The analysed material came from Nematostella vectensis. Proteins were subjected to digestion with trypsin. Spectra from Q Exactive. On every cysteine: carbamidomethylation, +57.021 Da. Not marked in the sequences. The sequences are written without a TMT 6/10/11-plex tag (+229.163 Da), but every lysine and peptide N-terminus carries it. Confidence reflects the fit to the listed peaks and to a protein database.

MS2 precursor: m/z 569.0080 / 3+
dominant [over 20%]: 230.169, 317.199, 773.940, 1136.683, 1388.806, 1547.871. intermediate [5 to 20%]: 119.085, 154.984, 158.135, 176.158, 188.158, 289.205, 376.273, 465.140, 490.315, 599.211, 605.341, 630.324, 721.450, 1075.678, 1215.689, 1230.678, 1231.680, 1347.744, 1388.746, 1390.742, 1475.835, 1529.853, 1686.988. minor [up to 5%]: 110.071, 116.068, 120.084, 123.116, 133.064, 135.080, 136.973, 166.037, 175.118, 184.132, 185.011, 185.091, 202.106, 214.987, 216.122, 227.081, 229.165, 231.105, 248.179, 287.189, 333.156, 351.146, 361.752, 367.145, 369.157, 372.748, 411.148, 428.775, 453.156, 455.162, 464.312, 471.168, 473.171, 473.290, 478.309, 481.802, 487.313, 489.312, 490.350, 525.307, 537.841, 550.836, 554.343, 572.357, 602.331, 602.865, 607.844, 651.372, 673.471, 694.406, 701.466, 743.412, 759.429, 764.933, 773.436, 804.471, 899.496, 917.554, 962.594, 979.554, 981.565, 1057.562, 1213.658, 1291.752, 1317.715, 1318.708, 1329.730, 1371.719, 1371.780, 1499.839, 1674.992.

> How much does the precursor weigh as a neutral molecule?
With 1.00728 as the proton mass, (m/z − 1.00728) × 3 = 1704.002 Da.

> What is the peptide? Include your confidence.
1) SPSEIKDNK (near certain, 99%)

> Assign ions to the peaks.
cleaved tag 230.169
a1 289.205
b1 317.199
y1 376.273
a3 473.290
y4(2+) 481.802
y2 490.315
b6(2+) 550.836
a4 602.331
y6(2+) 602.865
y3 605.341
b4 630.324
b5 743.412
internal PSEIKD 899.496
y4 962.594
y5 1075.678
b7 1215.689
y7 1291.752
b8 1329.730
y8-NH3 1371.780
y8 1388.806

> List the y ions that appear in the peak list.
y1, y2, y3, y4, y5, y6, y7 and y8.

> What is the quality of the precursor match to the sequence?
The calculated m/z is 569.0082, so the error is -0.3 ppm.

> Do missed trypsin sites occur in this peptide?
Cleavage did not occur after K6; the total is 1.

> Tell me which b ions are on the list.
b1, b4, b5, b6, b7 and b8.